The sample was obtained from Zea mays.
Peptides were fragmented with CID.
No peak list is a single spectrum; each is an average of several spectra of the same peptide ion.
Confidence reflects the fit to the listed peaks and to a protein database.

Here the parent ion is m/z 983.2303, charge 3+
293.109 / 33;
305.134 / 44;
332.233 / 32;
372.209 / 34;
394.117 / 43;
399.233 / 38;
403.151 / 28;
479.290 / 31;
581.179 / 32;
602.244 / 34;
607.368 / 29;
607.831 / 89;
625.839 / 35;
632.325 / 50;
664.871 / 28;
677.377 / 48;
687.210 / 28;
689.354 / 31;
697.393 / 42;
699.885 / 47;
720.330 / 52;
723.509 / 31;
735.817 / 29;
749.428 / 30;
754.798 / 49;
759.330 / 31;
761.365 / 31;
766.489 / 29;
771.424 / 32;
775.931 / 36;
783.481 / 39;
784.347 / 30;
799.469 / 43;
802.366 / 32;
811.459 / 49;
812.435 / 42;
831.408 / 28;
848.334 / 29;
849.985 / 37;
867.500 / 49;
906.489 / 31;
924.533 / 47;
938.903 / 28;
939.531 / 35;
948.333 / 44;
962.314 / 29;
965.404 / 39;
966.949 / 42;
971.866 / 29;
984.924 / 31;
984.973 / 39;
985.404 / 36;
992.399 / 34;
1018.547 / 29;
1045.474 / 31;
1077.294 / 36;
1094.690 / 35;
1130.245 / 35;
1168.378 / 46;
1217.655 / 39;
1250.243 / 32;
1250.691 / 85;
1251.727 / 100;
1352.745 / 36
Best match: EYGVNGVVVALLLAVVTPVLLSMMFGKK
Assignment confidence: 60%
Could also be: none found
Marked peaks:
y3	332.233
y4	479.290
y11	1250.691
y11(2+)	625.839
y16(2+)	867.500
y24(2+)	1250.243
b2	293.109
b6-H2O	602.244